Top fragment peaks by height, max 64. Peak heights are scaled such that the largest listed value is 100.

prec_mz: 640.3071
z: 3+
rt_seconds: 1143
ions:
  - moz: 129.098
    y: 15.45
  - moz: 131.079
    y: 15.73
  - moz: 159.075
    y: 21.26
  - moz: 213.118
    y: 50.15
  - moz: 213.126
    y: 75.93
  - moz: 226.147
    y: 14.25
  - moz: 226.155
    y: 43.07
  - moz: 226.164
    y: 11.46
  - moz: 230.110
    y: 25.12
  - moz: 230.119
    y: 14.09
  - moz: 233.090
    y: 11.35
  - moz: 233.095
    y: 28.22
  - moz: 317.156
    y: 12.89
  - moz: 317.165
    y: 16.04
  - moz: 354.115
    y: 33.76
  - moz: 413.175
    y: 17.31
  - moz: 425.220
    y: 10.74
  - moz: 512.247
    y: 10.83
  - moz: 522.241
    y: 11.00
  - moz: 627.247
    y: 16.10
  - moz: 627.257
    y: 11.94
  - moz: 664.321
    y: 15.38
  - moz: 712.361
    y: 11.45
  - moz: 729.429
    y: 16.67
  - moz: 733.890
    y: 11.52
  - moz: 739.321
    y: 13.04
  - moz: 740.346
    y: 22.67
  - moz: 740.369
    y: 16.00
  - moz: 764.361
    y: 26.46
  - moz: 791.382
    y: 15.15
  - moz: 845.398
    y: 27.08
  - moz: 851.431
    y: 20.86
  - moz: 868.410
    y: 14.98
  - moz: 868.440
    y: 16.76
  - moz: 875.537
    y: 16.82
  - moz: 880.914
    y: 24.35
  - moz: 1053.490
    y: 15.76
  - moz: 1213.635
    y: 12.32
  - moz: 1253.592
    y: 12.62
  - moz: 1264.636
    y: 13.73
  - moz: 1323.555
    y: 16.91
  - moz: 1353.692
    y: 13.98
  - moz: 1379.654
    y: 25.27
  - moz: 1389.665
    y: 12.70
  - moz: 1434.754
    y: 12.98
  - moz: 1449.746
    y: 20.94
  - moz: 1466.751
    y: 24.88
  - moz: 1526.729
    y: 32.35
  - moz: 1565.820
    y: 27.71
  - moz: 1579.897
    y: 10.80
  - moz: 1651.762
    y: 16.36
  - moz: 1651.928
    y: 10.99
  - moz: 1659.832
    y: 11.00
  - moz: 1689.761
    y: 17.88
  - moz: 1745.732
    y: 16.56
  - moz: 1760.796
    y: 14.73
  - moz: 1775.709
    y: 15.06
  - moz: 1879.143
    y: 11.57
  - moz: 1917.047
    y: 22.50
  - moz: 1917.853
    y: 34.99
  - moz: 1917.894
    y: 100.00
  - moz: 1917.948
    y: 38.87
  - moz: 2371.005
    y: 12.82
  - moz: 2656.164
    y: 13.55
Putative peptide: SAAYFDYKDESGFPKPP - 90%
PTMs: none
Precursor error: +10.9 ppm
Bond coverage: 6 of 16
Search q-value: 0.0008
Protein: NEDD4 family-interacting protein 1 (NDFIP1, Q9BT67)
Residues: 49-65
Organism: Homo sapiens
Observed mass: 1917.899 Da
Residues whose order the peaks leave open: S1-A2, Y7-K15
Explained peaks:
m/z 131.08: a2
m/z 159.08: b2
m/z 213.13: y2
m/z 230.11: b3
m/z 522.24: b5-H2O
m/z 712.36: y7-NH3
m/z 845.40: y14²⁺
m/z 880.91: y15²⁺
m/z 1264.64: y11
m/z 1379.65: y12
m/z 1526.73: y13
m/z 1689.76: y14
m/z 1760.80: y15

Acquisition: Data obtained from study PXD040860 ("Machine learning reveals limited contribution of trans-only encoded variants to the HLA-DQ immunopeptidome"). The sample material stems from Homo sapiens. Conditions of this sample: run type: fraction series; strain: IHW09061; material: HLA-homozygous B lymphoblastoid cells; medium: RPMI with 15% fetal bovine serum and sodium pyruvate; extract: HLA-DQ-bound peptides (SPVL3 antibody affinity eluate); fraction: RP-HPLC fraction 21. The peptides were measured without protease digestion. The instrument in this experiment was TripleTOF 5600.